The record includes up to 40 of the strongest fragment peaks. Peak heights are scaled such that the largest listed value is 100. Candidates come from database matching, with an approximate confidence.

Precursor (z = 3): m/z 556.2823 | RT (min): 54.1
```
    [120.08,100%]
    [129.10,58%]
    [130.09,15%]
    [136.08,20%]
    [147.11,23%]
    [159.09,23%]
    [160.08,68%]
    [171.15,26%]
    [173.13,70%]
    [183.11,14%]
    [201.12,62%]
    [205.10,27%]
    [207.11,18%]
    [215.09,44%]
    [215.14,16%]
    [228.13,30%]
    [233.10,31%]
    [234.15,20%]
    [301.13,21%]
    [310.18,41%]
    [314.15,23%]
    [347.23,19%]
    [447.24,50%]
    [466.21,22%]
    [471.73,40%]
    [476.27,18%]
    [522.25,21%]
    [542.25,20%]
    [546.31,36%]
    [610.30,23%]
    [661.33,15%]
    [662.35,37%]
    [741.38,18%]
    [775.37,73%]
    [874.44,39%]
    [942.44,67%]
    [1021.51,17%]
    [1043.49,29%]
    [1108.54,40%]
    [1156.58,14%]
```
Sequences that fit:
* MTVVQSFVNDVHYK | very high, 99%
Chemical formula: C75H115N19O22S
Theoretical neutral mass: 1665.8185 Da
Error: +4.0 ppm
Intensity explained: 65%
Bond coverage: 10 of 13
Fragment ions: F immonium 120.08; y1-18 129.10; y1-17 130.09; Y immonium 136.08; y1 147.11; TV-28 internal 173.13; TV-18 internal 183.11; TV internal 201.12; a2 205.10; b2-18 215.09; VQ internal 228.13; b2 233.10; HY internal 301.13; y2 310.18; b3-18 314.15; y3 447.24; NDVH internal 466.21; y4 546.31; y5 661.33; y6 775.37; y7 874.44; y8 1021.51; y9 1108.54
Further peaks fit a co-eluting peptide: AKPSEIDMMWELSK, charge 3, m/z 555.61; its peaks: y2 234.15; y3 347.23; y4 476.27; y5 662.35; b7 741.38

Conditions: Protease for the digest: trypsin. Note that fragmentation was by HCD.